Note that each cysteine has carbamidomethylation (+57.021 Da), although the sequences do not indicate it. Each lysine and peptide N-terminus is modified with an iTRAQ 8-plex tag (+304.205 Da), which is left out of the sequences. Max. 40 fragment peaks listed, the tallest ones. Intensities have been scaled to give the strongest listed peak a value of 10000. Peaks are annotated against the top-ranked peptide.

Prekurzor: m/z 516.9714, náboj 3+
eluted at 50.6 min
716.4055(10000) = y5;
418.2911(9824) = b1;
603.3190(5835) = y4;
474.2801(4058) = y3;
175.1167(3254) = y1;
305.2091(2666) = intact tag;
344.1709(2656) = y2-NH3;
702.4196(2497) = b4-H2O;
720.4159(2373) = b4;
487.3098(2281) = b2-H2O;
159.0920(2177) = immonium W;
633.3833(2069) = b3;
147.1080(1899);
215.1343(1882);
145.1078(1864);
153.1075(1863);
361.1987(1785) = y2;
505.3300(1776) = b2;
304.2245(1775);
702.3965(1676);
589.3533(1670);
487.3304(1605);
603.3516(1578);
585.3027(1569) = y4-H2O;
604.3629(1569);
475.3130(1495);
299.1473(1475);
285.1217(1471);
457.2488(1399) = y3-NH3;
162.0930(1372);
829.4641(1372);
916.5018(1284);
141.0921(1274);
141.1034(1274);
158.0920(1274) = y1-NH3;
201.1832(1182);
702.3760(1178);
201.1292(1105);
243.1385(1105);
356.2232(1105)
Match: LSQSLLELWR (confident)
Calculated mass: 1547.8978 Da
Mass error: -3.5 ppm
Share of listed intensity explained: 63%
Cleavages seen: 9 of 9
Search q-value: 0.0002
Residues the ladder does not order: none

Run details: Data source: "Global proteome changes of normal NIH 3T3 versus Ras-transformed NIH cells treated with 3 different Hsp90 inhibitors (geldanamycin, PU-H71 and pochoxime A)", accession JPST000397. Material from Mus musculus was analysed. The digesting enzyme was trypsin. Acquisition was done on TripleTOF 5600.